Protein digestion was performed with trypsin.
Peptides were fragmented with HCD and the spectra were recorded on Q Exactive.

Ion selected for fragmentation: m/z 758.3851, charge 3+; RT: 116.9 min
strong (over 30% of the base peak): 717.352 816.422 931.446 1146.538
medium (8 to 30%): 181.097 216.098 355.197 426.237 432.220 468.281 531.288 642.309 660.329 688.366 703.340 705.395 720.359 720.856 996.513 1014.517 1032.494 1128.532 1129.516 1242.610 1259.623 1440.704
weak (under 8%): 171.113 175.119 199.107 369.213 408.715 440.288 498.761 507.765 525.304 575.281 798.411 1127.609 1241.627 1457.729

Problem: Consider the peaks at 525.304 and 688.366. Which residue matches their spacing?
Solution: The spacing comes out at 163.062. That corresponds to tyrosine (Y), residue mass 163.063.

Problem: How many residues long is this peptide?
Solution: The peptide is 21 residues long.

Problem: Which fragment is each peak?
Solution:
y1: 175.119
y3: 432.220
y4: 531.288
y5: 660.329
y6: 717.352
y7^2: 408.715
y8: 931.446
y9: 1032.494
y10: 1146.538
y11: 1259.623
b4: 369.213
b5: 468.281
b6: 525.304
b7: 688.366
b8: 816.422
b10: 1014.517
b11: 1127.609
b14: 1457.729
y10-18: 1128.532
y10-17: 1129.516
y13-18^2: 720.359
y13-17^2: 720.856
b8-18: 798.411
b10-18: 996.513
b14-17: 1440.704
a5: 440.288
int(AV): 171.113
int(PT-18): 181.097
int(PT): 199.107
int(NT): 216.098
int(PSAV): 355.197
int(PTLN): 426.237
int(PSAVGY): 575.281
int(PTLNTD): 642.309

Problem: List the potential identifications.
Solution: LPSAVGYQPTLNTDVGEVQER
Estimated confidence: 0.99